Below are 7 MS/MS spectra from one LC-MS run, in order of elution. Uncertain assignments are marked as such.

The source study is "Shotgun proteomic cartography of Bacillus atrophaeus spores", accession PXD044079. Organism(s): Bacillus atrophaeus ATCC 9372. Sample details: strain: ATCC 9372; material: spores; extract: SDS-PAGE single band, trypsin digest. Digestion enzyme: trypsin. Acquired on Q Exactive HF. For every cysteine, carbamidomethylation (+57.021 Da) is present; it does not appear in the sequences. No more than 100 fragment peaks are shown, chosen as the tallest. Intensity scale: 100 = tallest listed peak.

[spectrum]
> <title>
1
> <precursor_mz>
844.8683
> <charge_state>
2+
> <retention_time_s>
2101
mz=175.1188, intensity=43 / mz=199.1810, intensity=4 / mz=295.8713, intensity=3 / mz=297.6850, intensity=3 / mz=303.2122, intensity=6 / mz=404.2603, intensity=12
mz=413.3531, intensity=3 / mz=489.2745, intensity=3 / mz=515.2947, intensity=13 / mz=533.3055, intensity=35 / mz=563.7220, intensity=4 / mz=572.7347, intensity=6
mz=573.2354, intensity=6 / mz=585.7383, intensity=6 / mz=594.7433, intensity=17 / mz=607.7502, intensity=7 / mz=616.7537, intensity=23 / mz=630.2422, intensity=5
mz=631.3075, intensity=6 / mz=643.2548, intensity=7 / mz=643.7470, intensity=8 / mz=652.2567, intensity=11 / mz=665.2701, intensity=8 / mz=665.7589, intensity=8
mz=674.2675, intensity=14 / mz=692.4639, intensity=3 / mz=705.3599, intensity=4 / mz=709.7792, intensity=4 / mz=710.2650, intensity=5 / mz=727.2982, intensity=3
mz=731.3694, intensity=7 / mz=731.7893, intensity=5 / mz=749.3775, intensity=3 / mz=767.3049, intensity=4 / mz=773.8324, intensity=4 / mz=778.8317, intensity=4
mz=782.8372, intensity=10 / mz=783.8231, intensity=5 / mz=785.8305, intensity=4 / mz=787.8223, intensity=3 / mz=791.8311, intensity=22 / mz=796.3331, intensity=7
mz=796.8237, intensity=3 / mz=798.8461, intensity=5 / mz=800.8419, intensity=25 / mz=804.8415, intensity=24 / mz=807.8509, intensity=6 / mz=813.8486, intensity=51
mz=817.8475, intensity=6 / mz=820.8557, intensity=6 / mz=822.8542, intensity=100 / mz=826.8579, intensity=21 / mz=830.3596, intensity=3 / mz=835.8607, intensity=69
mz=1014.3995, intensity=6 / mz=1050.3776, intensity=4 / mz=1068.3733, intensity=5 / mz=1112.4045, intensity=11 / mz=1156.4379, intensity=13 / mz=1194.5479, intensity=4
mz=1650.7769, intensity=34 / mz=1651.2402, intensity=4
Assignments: none made
Proposed peptide: no reliable match

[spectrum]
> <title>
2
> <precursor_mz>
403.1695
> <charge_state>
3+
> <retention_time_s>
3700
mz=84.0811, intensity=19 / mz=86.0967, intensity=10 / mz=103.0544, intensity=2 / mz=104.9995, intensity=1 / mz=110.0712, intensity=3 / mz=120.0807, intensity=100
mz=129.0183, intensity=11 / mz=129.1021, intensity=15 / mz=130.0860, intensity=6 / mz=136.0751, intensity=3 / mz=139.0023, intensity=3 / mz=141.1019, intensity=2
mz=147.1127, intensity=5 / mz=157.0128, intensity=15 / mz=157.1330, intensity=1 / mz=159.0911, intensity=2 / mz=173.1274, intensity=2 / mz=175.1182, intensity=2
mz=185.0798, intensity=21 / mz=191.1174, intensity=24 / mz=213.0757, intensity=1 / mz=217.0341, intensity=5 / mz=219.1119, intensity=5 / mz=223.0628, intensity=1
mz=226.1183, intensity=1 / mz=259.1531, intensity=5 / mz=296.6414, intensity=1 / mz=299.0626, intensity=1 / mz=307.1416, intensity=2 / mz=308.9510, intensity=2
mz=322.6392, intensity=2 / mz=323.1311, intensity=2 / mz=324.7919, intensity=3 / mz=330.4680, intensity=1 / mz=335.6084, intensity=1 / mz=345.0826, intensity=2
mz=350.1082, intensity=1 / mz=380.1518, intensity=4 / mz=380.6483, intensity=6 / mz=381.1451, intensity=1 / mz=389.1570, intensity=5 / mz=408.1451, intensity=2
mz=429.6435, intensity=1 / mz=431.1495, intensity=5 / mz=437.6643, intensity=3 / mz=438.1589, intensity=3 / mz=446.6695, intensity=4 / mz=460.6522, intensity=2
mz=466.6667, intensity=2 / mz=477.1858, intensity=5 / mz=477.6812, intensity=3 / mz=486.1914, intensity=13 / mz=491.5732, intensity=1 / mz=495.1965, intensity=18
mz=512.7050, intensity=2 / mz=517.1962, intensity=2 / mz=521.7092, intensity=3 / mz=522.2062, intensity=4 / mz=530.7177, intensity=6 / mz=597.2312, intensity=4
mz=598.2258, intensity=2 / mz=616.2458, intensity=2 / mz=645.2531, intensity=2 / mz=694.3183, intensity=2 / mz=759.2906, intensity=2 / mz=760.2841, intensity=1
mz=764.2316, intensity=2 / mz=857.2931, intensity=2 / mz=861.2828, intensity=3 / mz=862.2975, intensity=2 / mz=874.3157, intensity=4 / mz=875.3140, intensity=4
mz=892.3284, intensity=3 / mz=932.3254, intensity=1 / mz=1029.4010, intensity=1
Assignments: 147.1127 y1; 389.1570 y6²⁺; 892.3284 y7; 446.6695 y7²⁺; 495.1965 y8²⁺; 330.4680 y8³⁺; 530.7177 y9²⁺; 219.1119 b2; 129.1021 y1-H2O; 130.0860 y1-NH3; 759.2906 y6-H2O; 760.2841 y6-NH3; 380.1518 y6-H2O²⁺; 380.6483 y6-NH3²⁺; 874.3157 y7-H2O; 875.3140 y7-NH3; 437.6643 y7-H2O²⁺; 438.1589 y7-NH3²⁺; 486.1914 y8-H2O²⁺; 521.7092 y9-H2O²⁺; 522.2062 y9-NH3²⁺; 191.1174 a2; 84.0811 immonium K-NH3; 86.0967 immonium L/I; 120.0807 immonium F; 136.0751 immonium Y
Proposed peptide: FAPDDNYSIK, carrying a calcium ion in place of two protons (+37.947 Da) at an undetermined site
Estimated confidence: probable, 90%
Protein's organism: Bacillus atrophaeus

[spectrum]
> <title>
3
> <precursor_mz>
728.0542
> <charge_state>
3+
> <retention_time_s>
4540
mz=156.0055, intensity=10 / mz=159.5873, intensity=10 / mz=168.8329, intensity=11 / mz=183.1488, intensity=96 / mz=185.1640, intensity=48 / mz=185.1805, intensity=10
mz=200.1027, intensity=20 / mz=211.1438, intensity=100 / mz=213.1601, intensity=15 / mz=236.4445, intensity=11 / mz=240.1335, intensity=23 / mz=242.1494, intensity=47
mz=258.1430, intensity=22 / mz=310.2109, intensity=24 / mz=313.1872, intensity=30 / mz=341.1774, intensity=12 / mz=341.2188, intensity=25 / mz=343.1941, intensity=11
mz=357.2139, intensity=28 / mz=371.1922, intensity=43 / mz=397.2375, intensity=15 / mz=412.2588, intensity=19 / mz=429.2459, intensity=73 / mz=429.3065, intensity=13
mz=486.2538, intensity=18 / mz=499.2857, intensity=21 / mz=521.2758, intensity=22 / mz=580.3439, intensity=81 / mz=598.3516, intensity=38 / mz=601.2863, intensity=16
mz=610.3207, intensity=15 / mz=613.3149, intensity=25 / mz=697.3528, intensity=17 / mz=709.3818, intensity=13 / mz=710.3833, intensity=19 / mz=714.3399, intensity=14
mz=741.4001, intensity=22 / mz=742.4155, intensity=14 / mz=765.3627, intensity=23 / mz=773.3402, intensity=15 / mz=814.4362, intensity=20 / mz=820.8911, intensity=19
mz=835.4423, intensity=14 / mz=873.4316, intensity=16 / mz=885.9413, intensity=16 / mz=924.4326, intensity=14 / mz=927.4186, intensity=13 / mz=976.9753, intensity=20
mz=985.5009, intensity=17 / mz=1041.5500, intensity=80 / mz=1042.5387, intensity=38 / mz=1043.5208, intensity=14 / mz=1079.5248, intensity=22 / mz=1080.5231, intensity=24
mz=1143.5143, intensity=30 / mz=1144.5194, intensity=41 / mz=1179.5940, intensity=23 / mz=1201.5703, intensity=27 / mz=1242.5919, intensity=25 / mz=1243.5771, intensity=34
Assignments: 429.2459 y4; 1041.5500 y9; 521.2758 y9²⁺; 1201.5703 y10; 601.2863 y10²⁺; 885.9413 y16²⁺; 985.5009 y18²⁺; 213.1601 b2; 341.2188 b3; 412.2588 b4; 258.1430 y2-NH3; 820.8911 y15-NH3²⁺; 976.9753 y18-NH3²⁺; 185.1640 a2; 313.1872 internal-LQA
Proposed peptide: VLQALQTGGLCPANW[Oxidation]KPGQK
Estimated confidence: uncertain, 40%

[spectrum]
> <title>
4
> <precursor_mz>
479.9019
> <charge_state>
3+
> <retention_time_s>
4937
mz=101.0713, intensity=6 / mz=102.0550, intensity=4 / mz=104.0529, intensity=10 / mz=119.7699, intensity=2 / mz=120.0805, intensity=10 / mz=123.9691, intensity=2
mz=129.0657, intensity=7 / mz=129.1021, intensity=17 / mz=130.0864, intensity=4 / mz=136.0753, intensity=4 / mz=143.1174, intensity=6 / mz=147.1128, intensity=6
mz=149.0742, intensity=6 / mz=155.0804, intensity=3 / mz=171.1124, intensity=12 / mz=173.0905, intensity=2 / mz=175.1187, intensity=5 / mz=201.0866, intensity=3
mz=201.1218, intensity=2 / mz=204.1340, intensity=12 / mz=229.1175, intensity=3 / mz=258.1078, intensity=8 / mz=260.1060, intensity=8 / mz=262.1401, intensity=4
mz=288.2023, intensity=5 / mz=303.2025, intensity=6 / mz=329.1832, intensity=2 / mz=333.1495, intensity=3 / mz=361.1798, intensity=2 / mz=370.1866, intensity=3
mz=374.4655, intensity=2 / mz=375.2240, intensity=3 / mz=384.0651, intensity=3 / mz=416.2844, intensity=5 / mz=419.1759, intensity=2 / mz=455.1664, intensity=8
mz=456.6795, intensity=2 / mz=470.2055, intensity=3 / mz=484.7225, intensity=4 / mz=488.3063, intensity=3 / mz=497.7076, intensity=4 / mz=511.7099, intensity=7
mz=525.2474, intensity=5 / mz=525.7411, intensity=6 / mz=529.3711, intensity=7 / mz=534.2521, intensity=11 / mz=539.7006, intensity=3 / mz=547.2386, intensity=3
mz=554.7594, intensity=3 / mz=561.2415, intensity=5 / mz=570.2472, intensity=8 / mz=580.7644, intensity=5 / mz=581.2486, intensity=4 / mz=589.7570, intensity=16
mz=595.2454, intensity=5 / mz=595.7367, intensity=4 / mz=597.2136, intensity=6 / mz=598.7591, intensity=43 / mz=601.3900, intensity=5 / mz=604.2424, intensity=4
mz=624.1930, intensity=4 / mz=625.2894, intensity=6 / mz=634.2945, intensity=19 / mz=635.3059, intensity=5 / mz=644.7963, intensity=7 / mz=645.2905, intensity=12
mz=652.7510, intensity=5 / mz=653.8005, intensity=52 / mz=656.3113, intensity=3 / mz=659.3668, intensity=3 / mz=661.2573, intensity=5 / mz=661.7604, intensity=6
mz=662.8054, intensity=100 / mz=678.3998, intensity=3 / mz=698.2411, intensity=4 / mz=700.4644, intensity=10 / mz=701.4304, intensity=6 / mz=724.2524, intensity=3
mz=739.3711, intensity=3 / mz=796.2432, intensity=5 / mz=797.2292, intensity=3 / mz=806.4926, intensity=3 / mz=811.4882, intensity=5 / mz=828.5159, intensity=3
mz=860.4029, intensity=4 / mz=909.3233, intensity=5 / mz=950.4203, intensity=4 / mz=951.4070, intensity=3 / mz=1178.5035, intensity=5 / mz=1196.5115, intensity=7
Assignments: 147.1128 y1; 204.1340 y2; 303.2025 y3; 416.2844 y4; 529.3711 y5; 739.3711 y7; 370.1866 y7²⁺; 484.7225 y9²⁺; 534.2521 y10²⁺; 634.2945 y12²⁺; 662.8054 y13²⁺; 171.1124 b2; 909.3233 b9; 129.1021 y1-H2O; 130.0864 y1-NH3; 361.1798 y7-H2O²⁺; 950.4203 y9-H2O; 951.4070 y9-NH3; 525.2474 y10-H2O²⁺; 525.7411 y10-NH3²⁺; 625.2894 y12-H2O²⁺; 653.8005 y13-H2O²⁺; 143.1174 a2; 101.0713 internal-GA-CO; 129.0657 internal-GA; 173.0905 internal-AE-CO; 201.0866 internal-AE; 201.1218 internal-EV-CO; 229.1175 internal-EV; 258.1078 internal-GAE; 102.0550 immonium E
Proposed peptide: IGAEVNDGDLLVGK + a calcium ion in place of two protons (+37.947 Da) (site open)
Estimated confidence: probable, 90%
Protein's organism: Bacillus atrophaeus

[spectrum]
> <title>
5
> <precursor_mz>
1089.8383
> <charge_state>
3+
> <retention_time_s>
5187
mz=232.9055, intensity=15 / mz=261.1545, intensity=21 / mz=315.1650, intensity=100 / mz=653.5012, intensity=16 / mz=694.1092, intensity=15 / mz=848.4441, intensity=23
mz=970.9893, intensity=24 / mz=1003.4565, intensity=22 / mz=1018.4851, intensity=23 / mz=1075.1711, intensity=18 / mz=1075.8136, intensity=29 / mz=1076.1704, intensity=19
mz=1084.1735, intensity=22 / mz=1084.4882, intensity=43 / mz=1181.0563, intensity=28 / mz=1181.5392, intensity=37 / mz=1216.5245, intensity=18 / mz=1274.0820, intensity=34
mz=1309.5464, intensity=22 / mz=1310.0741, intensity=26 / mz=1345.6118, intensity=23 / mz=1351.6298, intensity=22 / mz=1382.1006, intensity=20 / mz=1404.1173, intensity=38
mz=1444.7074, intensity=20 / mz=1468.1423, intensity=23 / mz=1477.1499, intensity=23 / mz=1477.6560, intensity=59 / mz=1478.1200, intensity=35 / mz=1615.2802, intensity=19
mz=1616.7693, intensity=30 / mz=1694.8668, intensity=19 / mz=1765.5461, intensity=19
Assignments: 261.1545 y2; 1444.7074 y13; 1694.8668 y15; 1181.0563 y21²⁺; 1274.0820 y23²⁺; 1477.1499 y27²⁺; 315.1650 b3; 1018.4851 b19²⁺; 1351.6298 y25-NH3²⁺; 1468.1423 y27-H2O²⁺; 1003.4565 b10-H2O; 1084.1735 parent-NH3³⁺; 1477.6560 y27²⁺ 13C
Proposed peptide: SQVFSTAADNQTAVDIHVLQGERPMSADNK + a calcium ion in place of two protons (+37.947 Da) (site open)
Estimated confidence: uncertain, 40%

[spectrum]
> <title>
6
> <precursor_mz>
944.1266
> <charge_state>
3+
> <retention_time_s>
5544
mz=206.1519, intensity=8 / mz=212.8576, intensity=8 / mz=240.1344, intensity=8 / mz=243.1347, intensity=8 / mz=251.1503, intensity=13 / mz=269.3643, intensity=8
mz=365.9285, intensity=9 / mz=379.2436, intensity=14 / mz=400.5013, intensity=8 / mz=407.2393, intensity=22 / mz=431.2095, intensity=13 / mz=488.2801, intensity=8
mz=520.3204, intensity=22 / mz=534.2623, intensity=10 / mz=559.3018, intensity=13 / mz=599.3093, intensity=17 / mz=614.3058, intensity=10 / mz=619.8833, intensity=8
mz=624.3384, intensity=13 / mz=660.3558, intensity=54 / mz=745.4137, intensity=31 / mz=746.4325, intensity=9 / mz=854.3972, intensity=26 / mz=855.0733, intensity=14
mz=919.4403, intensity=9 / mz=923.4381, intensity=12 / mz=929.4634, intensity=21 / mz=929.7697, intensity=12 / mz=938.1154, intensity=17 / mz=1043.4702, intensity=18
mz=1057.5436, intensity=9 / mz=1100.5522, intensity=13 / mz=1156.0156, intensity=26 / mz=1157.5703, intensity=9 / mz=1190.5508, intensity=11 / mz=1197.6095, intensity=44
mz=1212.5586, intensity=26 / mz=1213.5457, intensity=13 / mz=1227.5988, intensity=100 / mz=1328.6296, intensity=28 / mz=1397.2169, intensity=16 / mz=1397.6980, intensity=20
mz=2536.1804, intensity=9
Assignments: 488.2801 y4; 745.4137 y6; 1156.0156 y20²⁺; 1212.5586 y21²⁺; 854.3972 y22³⁺; 407.2393 b4; 520.3204 b5; 1043.4702 b19²⁺; 1328.6296 b24²⁺; 599.3093 y5-H2O; 379.2436 a4; 938.1154 parent-H2O³⁺
Proposed peptide: LGVHIADVSHYVTENSPIDKEALER with a calcium ion in place of two protons (+37.947 Da) (unlocalised)
Estimated confidence: uncertain, 40%

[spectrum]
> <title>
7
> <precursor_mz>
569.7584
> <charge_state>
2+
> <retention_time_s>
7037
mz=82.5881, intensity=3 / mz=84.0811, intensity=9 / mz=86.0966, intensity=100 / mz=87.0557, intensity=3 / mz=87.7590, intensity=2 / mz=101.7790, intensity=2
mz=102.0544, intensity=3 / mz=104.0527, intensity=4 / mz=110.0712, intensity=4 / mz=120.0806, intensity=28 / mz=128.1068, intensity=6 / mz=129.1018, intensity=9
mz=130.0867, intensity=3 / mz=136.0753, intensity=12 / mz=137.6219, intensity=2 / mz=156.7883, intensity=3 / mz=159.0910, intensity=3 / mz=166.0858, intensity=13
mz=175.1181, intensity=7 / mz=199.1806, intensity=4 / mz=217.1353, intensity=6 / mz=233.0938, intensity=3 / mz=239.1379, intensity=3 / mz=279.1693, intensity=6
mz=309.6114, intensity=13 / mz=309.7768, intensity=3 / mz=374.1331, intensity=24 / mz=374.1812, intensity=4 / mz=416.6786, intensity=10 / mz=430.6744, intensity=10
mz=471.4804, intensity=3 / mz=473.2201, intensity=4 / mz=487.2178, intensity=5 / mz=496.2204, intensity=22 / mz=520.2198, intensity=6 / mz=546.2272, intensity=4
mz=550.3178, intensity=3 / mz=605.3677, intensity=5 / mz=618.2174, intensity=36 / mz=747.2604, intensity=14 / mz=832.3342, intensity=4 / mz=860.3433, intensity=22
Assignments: 166.0858 y1; 279.1693 y2; 618.2174 b6; 747.2604 b7; 860.3433 b8; 129.1018 a2; 86.0966 immonium L/I; 87.0557 immonium N; 102.0544 immonium E; 120.0806 immonium F
Proposed peptide: VGPNPDELLF with a calcium ion in place of two protons (+37.947 Da); the site is not settled
Estimated confidence: uncertain, 40%